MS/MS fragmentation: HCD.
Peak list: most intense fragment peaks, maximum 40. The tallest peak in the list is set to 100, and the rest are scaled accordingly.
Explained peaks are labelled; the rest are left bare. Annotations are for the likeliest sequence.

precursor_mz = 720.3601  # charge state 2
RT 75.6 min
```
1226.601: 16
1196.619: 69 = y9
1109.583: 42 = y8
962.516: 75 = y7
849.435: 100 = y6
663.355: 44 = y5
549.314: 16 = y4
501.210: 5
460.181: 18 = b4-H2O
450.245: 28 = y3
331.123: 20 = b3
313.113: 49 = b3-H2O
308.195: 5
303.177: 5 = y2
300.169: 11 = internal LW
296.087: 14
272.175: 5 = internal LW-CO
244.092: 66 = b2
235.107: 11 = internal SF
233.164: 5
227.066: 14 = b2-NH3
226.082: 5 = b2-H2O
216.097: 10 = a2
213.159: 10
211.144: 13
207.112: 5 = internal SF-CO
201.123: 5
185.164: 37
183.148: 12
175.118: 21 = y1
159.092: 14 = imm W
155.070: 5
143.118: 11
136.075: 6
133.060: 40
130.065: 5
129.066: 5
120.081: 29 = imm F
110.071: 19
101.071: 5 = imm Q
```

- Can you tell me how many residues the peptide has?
  11 residues in total.

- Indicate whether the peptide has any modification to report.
  No.

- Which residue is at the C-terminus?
  Arginine, i.e. R.

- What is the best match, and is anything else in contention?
  DQSFLWNVFQR
P(correct): 0.99
Could also be: n/a

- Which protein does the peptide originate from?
  Programmed cell death protein 6 (PDCD6, O75340), residues 24 to 34.

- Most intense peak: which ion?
  That's y6 at m/z 849.435, in other words the last 6 residues (WNVFQR), charge 1+.

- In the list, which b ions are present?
  b2 and b3.